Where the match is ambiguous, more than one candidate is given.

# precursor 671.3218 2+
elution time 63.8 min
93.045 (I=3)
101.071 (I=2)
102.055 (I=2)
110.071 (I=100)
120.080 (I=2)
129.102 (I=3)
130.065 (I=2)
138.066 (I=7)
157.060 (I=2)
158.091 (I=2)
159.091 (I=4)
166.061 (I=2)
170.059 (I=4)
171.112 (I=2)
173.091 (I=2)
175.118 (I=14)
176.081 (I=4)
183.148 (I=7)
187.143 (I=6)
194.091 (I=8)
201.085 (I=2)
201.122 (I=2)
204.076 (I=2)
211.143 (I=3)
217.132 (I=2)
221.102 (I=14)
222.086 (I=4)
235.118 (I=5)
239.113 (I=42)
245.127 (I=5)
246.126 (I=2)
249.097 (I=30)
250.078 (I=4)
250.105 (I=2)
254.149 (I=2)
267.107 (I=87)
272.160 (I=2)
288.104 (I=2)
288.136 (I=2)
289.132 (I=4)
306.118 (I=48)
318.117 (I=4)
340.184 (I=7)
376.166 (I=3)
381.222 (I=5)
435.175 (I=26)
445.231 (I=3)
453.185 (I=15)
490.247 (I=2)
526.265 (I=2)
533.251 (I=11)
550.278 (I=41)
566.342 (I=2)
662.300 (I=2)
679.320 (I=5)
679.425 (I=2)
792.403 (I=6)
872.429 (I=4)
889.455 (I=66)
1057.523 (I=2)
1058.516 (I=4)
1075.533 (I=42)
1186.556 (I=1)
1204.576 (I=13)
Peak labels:
- 110.071: imm. H
- 267.107: b2+
- 889.455: y7+
- 1075.533: y8+
- 239.113: a2+
- 550.278: y4+
- 249.097: b2-H2O+
- 435.175: b3-H2O+
- 453.185: b3+
- 175.118: y1+
- 1204.576: y9+
- 533.251: y4-NH3+
- 183.148: int. PI-CO
- 340.184: int. PIE
- 792.403: y6+
- 245.127: int. PF
- 679.320: y5+
- 1058.516: y8-NH3+
- 289.132: y2-NH3+
- 872.429: y7-NH3+
- 159.091: imm. W
- 211.143: int. PI
- 445.231: y7++
- 376.166: int. PFM
- 1057.523: y8-H2O+
- 102.055: imm. E
- 526.265: int. EWPI
- 120.080: imm. F
- 217.132: int. PF-CO
- 158.091: y1-NH3+
- 1186.556: y9-H2O+
Peptide matches:
  HEWPIEPFMR - very high, 99%
Protein match: Plastocyanin-like domain-containing protein (NITMOv2_3660, A0A0K2GHG0); Location: 1517-1526; Neutral mass: 1340.629 Da; Stretches of unproven order: P7-M9

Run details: Sample source (organism): Nitrospira moscoviensis. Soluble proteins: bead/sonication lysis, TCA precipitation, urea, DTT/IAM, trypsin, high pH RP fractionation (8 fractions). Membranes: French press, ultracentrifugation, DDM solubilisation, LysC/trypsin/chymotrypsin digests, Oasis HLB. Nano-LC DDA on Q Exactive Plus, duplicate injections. Sample details: run type: fraction series; strain: M-1; genome: NZ_CP011801.1; material: cells; medium: NOB mineral salts medium with nitrite; setting: membrane bioreactor, steady state; extract: soluble protein fraction, high pH reversed-phase fractionated; fraction: high pH fraction 6. Digestion was done with trypsin.